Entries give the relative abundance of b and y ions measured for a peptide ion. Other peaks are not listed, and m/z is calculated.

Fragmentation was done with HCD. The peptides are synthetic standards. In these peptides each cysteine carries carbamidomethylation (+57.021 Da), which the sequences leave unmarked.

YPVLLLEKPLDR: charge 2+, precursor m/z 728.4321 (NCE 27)
175.119 44 y1
261.123 36 b2
360.192 34 b3
435.756 5 y7²⁺
473.276 42 b4
492.298 7 y8²⁺
500.283 49 y4
548.840 32 y9²⁺
586.360 36 b5
598.374 23 y10²⁺
628.378 47 y5
646.900 73 y11²⁺
699.444 18 b6
757.420 68 y6
828.487 19 b7
870.504 100 y7
956.582 11 b8
983.588 72 y8
1096.672 49 y9
1195.741 36 y10
1281.745 17 b11

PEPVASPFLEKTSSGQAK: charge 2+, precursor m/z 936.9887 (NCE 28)
227.103 10 b2
324.155 3 b3
423.224 7 b4
490.262 2 y5
494.261 7 b5
577.294 2 y6
581.293 11 b6
646.846 2 y12²⁺
678.346 3 b7
690.362 2 y13²⁺
725.880 5 y14²⁺
806.437 3 y8
823.941 100 y16²⁺
863.936 2 b17²⁺
888.462 4 y17²⁺
935.479 4 y9
1048.563 2 y10
1067.541 2 b10
1195.636 2 b11
1292.684 25 y12
1379.717 12 y13
1450.754 8 y14
1646.875 4 y16

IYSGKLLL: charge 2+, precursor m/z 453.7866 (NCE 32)
132.102 29 y1
245.186 10 y2
277.155 38 b2
364.187 4 b3
388.239 3 b7²⁺
486.365 11 y4
543.386 18 y5
549.303 58 b5
630.419 100 y6
662.387 57 b6
775.471 22 b7
793.482 30 y7

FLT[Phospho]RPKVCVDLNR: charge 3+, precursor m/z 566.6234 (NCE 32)
175.119 20 y1
261.160 17 b2
289.162 7 y2
388.690 14 y6²⁺
402.246 49 y3
412.215 6 b6²⁺
438.224 7 y7²⁺
442.174 3 b3
461.749 6 b7²⁺
502.271 4 y8²⁺
517.273 100 y4
541.764 6 b8²⁺
550.798 21 y9²⁺
591.299 7 b9²⁺
598.275 4 b4
616.341 73 y5
628.848 28 y10²⁺
648.812 4 b10²⁺
776.372 94 y6
823.423 6 b6
875.440 21 y7
1100.588 9 y9

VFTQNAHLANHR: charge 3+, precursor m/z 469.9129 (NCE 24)
175.119 1 y1
247.144 10 b2
466.744 4 y8²⁺
497.258 3 y4
530.773 6 y9²⁺
581.297 100 y10²⁺
610.342 3 y5
654.831 37 y11²⁺
747.401 2 y6

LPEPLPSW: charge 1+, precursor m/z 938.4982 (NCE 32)
205.097 4 y1
211.144 19 b2
292.129 12 y2
340.187 18 b3
389.182 100 y3
437.239 30 b4
502.266 6 y4
550.324 34 b5
599.319 27 y5
728.361 2 y6
734.408 3 b7
825.414 8 y7